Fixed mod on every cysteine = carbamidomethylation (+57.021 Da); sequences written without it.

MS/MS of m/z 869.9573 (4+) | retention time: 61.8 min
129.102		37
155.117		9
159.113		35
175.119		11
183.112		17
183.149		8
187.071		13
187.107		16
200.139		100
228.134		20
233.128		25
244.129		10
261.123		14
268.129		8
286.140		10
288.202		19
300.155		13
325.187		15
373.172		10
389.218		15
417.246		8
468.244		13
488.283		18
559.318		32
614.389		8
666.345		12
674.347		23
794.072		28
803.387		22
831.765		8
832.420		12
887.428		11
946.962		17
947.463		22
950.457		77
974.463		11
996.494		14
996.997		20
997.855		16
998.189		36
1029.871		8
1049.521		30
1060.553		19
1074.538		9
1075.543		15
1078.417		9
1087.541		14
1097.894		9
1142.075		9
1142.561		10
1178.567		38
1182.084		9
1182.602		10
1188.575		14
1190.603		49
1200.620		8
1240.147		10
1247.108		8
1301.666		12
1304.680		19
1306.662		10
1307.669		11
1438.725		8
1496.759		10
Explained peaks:
- y1, 175.12
- b2, 187.07
- internal AK, 200.14
- internal PY-CO, 233.13
- internal KN(deam), 244.13
- internal PY, 261.12
- y2, 288.20
- internal PYK, 389.22
- y3, 417.25
- y4, 488.28
- y5, 559.32
- y6, 674.35
- y20+++, 794.07
- y7, 803.39
- y21+++, 831.77
- y14++, 832.42
- y15-H2O++, 887.43
- y16++, 946.96
- y16++ isotope, 947.46
- y8, 950.46
- y17++, 996.49
- y17++ isotope, 997.00
- y9, 1049.52
- y18++, 1060.55
- y19++, 1142.08
- y10, 1178.57
- y20-NH3++, 1182.08
- y20++, 1190.60
- y11, 1306.66
- y11 isotope, 1307.67
Peptide matches:
1. DARTLLAKN(deam)LPYKVTQDELKEVFEDAAEIR | 80%
2. DARTLLAKNLPYKVTQDELKEVFEDAAEIR picked at isotope +1 | 10%
Either deamidation, or the instrument picked a heavier isotope.
Protein's organism: Homo sapiens

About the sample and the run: The sample analysed here came from Homo sapiens. Recorded for this sample: clinical group: histologically normal; time: fetal; material: testis; extract: basic reversed-phase peptide fractionation; method: basic reversed-phase fractionation, LTQ Orbitrap Elite; fraction: 01. The proteins underwent trypsin digestion. How were the ions fragmented? By HCD.